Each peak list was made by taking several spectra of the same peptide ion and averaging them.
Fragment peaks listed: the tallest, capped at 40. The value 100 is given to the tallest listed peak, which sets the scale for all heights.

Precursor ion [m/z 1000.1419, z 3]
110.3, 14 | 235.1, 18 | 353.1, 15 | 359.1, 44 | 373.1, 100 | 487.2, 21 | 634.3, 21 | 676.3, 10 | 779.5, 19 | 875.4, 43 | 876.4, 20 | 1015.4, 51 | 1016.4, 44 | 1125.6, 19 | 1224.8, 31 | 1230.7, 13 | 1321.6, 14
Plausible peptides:
#1 YSHVM(ox)HISSTVSGQLDDHLQSWDALR [60%]
#2 another sequence or form [40%]
Peaks accounted for: 359.1: y_3; 875.4: y_7; 1125.6: y_9; 487.2: b_4; 634.3: b_5; 235.1: b_4-18(2+); 1230.7: a_11; 110.3: immonium H; 876.4: y_7 isotope

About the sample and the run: Derived from Zea mays. MS2 fragmentation method: HCD. Fragment tolerance: 0.5 m/z.